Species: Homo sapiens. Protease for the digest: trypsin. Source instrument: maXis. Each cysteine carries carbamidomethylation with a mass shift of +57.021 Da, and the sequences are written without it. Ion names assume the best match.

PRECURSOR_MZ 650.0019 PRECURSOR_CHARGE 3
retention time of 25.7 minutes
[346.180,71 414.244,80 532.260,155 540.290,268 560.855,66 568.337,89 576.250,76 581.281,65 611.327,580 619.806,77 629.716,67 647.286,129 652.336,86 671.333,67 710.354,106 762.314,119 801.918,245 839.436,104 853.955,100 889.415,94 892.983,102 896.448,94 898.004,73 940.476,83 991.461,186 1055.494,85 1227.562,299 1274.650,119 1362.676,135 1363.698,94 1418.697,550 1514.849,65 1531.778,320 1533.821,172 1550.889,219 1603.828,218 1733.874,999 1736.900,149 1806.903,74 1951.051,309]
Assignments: [(346.18, "b3"), (532.26, "y4"), (581.28, "y10²⁺"), (647.29, "y5"), (762.31, "y6"), (801.92, "y15²⁺"), (991.46, "y8"), (1274.65, "y11"), (1418.70, "y13"), (1531.78, "y14"), (1733.87, "y16")]
Candidate: TLMALGSLAVTKN[Deamidated]DGHYR
Conf.: 99%
Also possible: none
Mods: deamidation on N13
Cleavages seen: 10 of 17
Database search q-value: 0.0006
Species: Homo sapiens
Measured neutral mass: 1946.984 Da
Order taken from the database: T1-L2, G6-S7, A9-V10, T11-K12, G15-R18